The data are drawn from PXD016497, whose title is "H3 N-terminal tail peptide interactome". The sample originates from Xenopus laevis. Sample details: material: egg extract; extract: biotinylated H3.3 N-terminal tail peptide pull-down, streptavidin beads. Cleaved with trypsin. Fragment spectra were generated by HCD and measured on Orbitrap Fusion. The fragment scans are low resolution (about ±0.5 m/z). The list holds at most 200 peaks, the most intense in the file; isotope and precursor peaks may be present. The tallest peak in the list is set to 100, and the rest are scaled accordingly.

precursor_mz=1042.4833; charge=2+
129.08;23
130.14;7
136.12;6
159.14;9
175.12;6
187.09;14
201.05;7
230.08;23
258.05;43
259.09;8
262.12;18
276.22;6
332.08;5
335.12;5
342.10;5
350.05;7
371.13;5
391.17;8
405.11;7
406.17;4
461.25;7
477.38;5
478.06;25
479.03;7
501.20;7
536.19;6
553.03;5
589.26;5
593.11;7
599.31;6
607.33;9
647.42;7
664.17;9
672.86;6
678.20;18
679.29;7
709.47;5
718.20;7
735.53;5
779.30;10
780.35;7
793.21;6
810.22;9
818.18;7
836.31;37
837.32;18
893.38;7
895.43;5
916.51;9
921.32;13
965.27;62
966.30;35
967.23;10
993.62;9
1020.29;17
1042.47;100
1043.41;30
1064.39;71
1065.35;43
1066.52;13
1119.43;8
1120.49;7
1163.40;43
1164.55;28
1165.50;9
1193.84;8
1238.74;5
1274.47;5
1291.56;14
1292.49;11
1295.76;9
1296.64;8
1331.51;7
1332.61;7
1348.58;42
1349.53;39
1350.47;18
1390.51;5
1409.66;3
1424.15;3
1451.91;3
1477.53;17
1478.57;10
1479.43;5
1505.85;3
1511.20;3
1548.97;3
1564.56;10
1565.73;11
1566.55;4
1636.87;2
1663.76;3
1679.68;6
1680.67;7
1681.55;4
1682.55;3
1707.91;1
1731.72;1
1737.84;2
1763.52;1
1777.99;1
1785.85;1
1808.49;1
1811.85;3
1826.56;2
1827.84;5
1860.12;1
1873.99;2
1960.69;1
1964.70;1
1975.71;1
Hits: {"AWFDSEGQVVEGTSISESR": 0.99}
Modifications: none | Formula: C89H134N24O34 | Monoisotopic mass: 2082.9494 Da | Share of listed intensity explained: 59% | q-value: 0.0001 | Order not shown by the fragments: A1-W2, S14-I15
Fragment annotation: immonium W = 159.14, y1 = 175.12, a2 = 230.08, b2 = 258.05, y2 = 262.12, y3 = 391.17, b3 = 405.11, y4 = 478.06, y4 isotope = 479.03, b5-H2O = 589.26, y6 = 678.20, y6 isotope = 679.29, b6-H2O = 718.20, y7 = 779.30, b7 = 793.21, y8 = 836.31, y8 isotope = 837.32, b8 = 921.32, y9 = 965.27, y9 isotope = 966.30, b9 = 1020.29, y10 = 1064.39, y10 isotope = 1065.35, b10 = 1119.43, y11 = 1163.40, y11 isotope = 1164.55, y12-NH3 = 1274.47, y12 = 1291.56, y12 isotope = 1292.49, y13-NH3 = 1331.51, y13-NH3 isotope = 1332.61, y13 = 1348.58, y13 isotope = 1349.53, y14 = 1477.53, y14 isotope = 1478.57, y15 = 1564.56, y15 isotope = 1565.73, y16 = 1679.68, y16 isotope = 1680.67